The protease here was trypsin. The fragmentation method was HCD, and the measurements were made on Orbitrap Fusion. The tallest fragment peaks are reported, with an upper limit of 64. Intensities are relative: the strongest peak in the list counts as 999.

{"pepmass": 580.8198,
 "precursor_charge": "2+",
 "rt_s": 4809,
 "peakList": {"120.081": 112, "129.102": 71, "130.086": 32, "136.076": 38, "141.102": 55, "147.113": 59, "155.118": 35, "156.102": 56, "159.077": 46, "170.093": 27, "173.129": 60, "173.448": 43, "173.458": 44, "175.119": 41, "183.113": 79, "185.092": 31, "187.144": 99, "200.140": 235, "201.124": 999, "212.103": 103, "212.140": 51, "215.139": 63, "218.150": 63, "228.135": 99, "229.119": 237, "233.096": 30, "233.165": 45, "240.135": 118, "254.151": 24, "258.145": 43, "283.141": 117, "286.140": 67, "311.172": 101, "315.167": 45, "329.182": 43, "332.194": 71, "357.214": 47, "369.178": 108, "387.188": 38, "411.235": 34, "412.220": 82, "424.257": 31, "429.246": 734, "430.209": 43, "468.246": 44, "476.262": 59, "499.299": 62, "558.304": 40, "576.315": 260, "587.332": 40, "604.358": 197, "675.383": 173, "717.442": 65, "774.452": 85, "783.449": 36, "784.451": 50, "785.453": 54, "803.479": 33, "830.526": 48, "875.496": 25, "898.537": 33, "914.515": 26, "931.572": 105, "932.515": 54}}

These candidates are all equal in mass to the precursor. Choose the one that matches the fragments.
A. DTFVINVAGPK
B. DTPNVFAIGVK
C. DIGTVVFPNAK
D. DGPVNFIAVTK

(C)
Matches among the b and y ions: 1 for A, 2 for B, 12 for C and 2 for D.

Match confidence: 99%
Matched peaks: a2 at 201.12 | y4 at 429.25 | y5 at 576.32 | b2 at 229.12 | y2-18 at 200.14 | y6 at 675.38 | internal PNA at 283.14 | F immonium at 120.08 | b4-18 at 369.18 | internal PN at 212.10 | y7 at 774.45 | y4-17 at 412.22 | y1-18 at 129.10 | y3 at 332.19 | b3 at 286.14 | y2 at 218.15 | y1 at 147.11 | y9 at 932.52 | internal GTVV at 357.21 | internal GT at 159.08 | y3-17 at 315.17 | b5-18 at 468.25 | a3 at 258.15 | internal FPNA at 430.21 | b4 at 387.19 | y4-18 at 411.24 | y1-17 at 130.09 | y9-18 at 914.52 | y8 at 875.50
Probable second peptide in the scan: NITIIPFGRK, charge 2, m/z 579.85; its peaks: b2 at 228.14 | b3 at 329.18 | y5 at 604.36 | y6 at 717.44 | y7 at 830.53 | y8 at 931.57